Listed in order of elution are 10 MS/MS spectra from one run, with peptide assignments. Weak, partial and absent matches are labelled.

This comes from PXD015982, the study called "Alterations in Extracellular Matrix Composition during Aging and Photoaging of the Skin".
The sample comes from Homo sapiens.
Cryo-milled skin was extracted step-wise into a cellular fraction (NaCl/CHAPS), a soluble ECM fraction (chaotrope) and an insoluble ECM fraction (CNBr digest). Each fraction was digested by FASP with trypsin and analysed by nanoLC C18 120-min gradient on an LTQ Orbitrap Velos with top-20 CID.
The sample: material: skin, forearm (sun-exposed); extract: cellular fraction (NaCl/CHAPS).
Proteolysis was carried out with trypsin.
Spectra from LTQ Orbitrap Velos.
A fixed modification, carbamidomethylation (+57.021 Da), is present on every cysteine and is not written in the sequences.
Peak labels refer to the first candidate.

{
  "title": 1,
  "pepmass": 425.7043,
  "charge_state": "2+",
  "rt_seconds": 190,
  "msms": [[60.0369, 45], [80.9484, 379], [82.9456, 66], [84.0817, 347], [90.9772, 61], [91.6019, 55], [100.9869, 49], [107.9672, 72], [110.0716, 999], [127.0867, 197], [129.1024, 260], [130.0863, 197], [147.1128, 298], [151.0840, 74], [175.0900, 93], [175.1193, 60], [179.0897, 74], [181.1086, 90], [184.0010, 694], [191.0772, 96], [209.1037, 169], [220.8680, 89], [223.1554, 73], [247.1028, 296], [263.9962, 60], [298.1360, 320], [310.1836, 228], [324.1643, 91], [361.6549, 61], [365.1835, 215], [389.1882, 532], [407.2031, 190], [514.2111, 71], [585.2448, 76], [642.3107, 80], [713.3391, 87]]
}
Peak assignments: none
Candidate sequences: unidentified

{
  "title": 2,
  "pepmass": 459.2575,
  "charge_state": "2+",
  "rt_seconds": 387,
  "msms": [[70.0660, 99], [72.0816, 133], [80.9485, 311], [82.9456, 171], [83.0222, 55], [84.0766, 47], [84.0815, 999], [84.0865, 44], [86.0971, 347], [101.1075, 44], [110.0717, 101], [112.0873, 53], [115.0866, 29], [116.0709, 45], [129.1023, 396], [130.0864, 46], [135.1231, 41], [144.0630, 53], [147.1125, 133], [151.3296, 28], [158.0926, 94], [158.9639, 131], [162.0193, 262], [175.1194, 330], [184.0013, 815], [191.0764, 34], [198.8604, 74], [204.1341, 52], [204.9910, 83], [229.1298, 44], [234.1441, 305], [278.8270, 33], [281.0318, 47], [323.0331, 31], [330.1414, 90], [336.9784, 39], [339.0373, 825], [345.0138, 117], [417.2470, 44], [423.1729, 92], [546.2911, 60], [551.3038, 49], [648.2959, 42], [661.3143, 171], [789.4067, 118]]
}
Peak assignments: y(1) +R = 175.12, y(3) +LE = 417.25, y(4) +E = 546.29, y(5) +D = 661.31, y(6) +K = 789.41, y(1)-NH3 = 158.09, a(1) = 101.11, imm K-NH3 = 84.08, imm L/I = 86.10, imm R-NH3 = 112.09
Candidate sequences:
1. KKDELER (0.95)
PTMs: none
Chemical formula: C38H68N12O14
Bonds covered: 5 of 6
Protein: Small ribosomal subunit protein uS7 (RPS5, P46782)

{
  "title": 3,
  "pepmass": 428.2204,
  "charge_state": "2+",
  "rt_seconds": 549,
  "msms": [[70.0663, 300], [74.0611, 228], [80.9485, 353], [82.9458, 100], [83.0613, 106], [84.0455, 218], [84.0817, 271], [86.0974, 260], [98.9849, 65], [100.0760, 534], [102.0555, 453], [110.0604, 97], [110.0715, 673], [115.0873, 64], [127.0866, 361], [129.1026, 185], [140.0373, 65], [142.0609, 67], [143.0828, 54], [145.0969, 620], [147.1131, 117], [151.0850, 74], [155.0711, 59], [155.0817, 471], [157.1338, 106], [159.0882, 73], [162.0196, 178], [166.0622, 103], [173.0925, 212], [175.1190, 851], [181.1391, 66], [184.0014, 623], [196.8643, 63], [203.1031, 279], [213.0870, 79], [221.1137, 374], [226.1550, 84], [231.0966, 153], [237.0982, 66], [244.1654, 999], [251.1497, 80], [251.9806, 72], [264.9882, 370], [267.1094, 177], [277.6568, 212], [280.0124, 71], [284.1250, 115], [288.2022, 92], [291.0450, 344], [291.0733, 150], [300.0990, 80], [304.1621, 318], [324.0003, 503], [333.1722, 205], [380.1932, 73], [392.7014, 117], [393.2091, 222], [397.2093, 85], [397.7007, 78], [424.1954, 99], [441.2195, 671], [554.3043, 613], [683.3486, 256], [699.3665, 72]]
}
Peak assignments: none
Candidate sequences: none found

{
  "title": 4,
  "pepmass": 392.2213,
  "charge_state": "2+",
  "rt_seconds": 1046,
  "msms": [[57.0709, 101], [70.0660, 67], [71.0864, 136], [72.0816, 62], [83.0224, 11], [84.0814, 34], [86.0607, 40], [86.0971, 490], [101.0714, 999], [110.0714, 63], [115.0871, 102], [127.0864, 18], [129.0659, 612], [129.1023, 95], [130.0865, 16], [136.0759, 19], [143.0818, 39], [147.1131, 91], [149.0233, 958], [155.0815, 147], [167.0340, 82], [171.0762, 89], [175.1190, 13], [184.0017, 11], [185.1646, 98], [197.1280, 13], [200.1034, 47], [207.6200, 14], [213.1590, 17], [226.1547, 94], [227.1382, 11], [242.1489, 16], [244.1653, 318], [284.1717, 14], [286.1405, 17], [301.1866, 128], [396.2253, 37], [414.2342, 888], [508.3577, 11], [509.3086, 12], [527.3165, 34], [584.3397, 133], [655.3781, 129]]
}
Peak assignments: y(1) +K = 147.11, y(2) +P = 244.17, y(3) +G = 301.19, y(7) = 655.38, b(2) +GA = 129.07, y(1)-H2O = 129.10, y(1)-NH3 = 130.09, y(2)-H2O = 226.15, y(2)-NH3 = 227.14, y(5)-H2O++ = 242.15, a(2) = 101.07, imm P = 70.07, imm V = 72.08, imm K-NH3 = 84.08
Candidate sequences:
1. GAPGVTGPK (0.65)
2. another sequence or form (0.35)

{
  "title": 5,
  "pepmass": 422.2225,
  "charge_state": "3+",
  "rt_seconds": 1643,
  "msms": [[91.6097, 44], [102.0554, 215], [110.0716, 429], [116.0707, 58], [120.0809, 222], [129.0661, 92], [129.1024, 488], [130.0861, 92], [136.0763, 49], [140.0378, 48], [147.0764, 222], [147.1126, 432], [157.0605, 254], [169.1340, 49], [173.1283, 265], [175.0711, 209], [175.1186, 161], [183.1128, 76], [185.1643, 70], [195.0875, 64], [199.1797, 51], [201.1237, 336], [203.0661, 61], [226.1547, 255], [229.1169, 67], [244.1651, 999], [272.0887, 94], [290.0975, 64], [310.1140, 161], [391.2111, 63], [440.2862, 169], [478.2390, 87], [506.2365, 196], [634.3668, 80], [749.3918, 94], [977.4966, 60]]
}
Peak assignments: y(1) +K = 147.11, y(2) +P = 244.17, y(4) +PV = 440.29, y(6) +GH = 634.37, y(7) +D = 749.39, y(9) +DL = 977.50, b(2) +IS = 201.12, y(1)-H2O = 129.10, y(1)-NH3 = 130.09, y(2)-H2O = 226.15, b(2)-H2O = 183.11, a(2) = 173.13, internal-SS-CO = 147.08, internal-SS-H2O = 157.06, internal-SS = 175.07, internal-GH = 195.09, internal-SD = 203.07, internal-DL = 229.12, internal-SSD-H2O = 272.09, internal-SSD = 290.10, internal-DGH = 310.11, internal-GHPV = 391.21, imm H = 110.07
Candidate sequences:
1. ISSDLDGHPVPK (0.99)
PTMs: none
Chemical formula: C55H89N15O19
Bonds covered: 7 of 11
Protein: Transketolase (TKT, P29401)

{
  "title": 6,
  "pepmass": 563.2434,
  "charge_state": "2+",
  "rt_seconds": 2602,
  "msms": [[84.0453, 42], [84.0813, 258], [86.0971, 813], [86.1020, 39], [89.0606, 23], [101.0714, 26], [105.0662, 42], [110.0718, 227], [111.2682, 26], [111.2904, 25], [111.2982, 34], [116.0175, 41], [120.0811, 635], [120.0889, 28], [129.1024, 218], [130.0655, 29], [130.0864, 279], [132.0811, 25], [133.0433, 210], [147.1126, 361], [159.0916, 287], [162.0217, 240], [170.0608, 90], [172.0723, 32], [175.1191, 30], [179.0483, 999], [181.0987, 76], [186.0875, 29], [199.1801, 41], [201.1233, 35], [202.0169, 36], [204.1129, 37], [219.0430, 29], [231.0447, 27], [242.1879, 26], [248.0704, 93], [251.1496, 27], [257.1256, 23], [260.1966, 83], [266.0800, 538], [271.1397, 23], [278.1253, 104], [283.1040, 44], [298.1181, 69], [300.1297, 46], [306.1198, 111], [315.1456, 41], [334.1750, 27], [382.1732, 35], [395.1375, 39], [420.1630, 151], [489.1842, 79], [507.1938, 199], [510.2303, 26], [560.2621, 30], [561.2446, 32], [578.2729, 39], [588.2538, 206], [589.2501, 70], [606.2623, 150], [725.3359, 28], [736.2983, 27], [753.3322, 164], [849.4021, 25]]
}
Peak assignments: none
Candidate sequences: no confident match

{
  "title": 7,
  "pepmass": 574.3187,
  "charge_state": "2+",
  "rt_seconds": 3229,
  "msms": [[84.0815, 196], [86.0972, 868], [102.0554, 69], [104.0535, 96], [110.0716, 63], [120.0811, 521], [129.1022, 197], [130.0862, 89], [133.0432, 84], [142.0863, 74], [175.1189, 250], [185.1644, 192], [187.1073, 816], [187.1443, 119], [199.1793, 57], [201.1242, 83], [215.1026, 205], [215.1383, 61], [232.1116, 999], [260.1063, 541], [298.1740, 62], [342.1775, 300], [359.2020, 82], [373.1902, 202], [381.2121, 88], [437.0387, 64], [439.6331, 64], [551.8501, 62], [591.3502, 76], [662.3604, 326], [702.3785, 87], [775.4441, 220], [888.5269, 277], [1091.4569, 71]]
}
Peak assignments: y(1) +R = 175.12, y(3) +PS = 359.20, y(6) +FGV = 662.36, y(7) +I = 775.44, y(8) +L = 888.53, b(2) +CV = 260.11, b(3) +L = 373.19, y(3)-NH3 = 342.18, a(1) = 133.04, a(2) = 232.11, imm L/I = 86.10, imm F = 120.08
Candidate sequences:
1. CVLIFGVPSR (0.99)
PTMs: only the fixed ones
Chemical formula: C52H86N14O13S
Bonds covered: 5 of 9
Protein: Delta-aminolevulinic acid dehydratase (ALAD, P13716)

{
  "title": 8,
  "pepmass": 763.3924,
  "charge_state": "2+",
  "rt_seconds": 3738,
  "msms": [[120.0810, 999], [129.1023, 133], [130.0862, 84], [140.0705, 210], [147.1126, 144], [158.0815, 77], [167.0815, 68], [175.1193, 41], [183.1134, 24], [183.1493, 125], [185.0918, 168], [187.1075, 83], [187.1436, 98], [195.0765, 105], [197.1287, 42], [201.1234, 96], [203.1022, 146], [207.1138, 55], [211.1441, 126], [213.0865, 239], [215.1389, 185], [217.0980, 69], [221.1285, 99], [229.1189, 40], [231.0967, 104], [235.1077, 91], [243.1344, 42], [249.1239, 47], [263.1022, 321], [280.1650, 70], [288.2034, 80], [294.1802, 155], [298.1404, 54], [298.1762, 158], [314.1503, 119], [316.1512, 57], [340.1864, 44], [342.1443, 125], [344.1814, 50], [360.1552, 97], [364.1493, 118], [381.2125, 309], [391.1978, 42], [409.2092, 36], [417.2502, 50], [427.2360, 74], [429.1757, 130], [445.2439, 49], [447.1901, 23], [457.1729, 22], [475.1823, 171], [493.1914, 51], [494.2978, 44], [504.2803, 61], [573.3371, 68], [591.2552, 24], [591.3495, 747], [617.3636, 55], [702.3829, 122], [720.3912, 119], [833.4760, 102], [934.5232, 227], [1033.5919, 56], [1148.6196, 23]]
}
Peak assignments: y(1) +K = 147.11, y(2) +F = 294.18, y(3) +S = 381.21, y(4) +L = 494.30, y(5) +P = 591.35, y(6) +E = 720.39, y(7) +L = 833.48, y(8) +T = 934.52, y(9) +V = 1033.59, y(10) +D = 1148.62, b(2) +ET = 231.10, b(4) +FD = 493.19, y(1)-H2O = 129.10, y(1)-NH3 = 130.09, y(5)-H2O = 573.34, y(6)-H2O = 702.38, b(2)-H2O = 213.09, b(3)-H2O = 360.16, b(4)-H2O = 475.18, a(2) = 203.10, internal-VT-H2O = 183.11, internal-PL-CO = 183.15, internal-TL-CO = 187.14, internal-TL-H2O = 197.13, internal-VT = 201.12, internal-SF-CO = 207.11, internal-PL = 211.14, internal-TL = 215.14, internal-SF-H2O = 217.10, internal-TF-CO = 221.13, internal-SF = 235.11, internal-LE = 243.13, internal-TF = 249.12, internal-FD = 263.10, internal-PLS-H2O = 280.17, internal-DVT-H2O = 298.14, internal-PLS = 298.18, internal-DVT = 316.15, internal-LEP = 340.19, internal-TLE = 344.18, internal-TFD = 364.15, internal-PLSF = 445.24, imm F = 120.08
Candidate sequences:
1. ETFDVTLEPLSFK (0.99)
PTMs: none
Chemical formula: C71H108N14O23
Bonds covered: 11 of 12
Protein: Coagulation factor XIII A chain (F13A1, P00488)

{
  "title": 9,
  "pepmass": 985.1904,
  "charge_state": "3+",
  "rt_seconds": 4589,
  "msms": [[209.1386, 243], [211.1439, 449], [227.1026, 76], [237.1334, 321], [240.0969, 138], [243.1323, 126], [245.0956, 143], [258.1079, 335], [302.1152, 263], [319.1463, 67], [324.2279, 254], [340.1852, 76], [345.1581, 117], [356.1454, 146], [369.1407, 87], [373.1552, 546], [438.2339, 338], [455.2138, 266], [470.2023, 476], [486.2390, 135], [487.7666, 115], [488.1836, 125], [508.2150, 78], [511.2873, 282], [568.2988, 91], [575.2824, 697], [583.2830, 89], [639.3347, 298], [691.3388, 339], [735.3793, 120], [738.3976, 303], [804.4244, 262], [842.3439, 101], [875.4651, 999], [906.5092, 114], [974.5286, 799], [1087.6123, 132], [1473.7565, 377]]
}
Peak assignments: y(5)++ = 319.15, b(2) +EI = 243.13, b(7) = 804.42, b(8) +A = 875.47, b(9) +V = 974.53, b(10) +I = 1087.61, b(5)-H2O = 568.30, b(6)-H2O = 639.33
Candidate sequences:
1. EITLEAFAVIVTQM(ox)LALSLGISYDDPK (0.60)
2. another sequence or form (0.40)

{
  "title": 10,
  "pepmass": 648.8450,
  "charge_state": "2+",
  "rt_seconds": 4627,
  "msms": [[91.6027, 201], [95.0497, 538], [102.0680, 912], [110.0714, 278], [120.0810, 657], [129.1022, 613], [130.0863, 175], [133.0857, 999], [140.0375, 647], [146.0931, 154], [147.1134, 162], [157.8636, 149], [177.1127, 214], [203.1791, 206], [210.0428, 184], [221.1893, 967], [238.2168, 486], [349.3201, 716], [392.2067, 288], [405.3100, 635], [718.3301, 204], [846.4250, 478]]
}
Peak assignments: none
Candidate sequences: no peptide assigned